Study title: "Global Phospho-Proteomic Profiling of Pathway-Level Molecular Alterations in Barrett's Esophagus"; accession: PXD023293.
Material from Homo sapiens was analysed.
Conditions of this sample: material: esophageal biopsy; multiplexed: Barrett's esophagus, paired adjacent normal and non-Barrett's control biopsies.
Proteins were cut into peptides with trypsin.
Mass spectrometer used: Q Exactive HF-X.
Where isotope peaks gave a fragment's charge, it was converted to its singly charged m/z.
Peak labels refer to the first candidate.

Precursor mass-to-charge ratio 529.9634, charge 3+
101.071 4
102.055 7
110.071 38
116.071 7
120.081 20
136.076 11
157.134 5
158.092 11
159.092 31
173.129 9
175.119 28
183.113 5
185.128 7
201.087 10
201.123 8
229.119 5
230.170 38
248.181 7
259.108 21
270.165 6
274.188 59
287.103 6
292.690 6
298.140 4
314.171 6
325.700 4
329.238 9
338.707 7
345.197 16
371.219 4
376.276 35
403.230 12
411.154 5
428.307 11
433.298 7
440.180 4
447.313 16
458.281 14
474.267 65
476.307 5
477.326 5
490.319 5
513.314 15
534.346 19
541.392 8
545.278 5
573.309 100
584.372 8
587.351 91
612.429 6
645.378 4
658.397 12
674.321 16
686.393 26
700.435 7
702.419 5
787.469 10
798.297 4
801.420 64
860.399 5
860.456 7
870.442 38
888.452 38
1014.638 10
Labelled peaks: y1 (175.119), y2 (274.188), y3 (403.230), y4 (474.267), y5 (587.351), y6 (700.435), y7 (787.469), b1 (345.197), b2 (458.281), b3 (573.309), b4 (686.393), b5 (801.420), b6 (888.452), y1-17 (158.092), b6-18 (870.442), a4 (658.397), a6 (860.456), internal-IA-28 (157.134), internal-SI-28 (173.129), internal-SI-18 (183.113), internal-IA (185.128), internal-AE (201.087), internal-SI (201.123), internal-LD (229.119), internal-IAE (314.171), E immonium (102.055), whole tag (230.170)
Peptide candidates: {"(tmt)-DLDLDSIIAEVR": 0.99}
Modified residues: a TMT 6/10/11-plex tag on the N-terminus
Formula: C66[13C]4H119N16[15N]O24
Precursor error: -2.2 ppm
Backbone bonds with an ion: 11 of 11
Measured neutral mass: 1586.868 Da
Order not fixed by the main ion series: none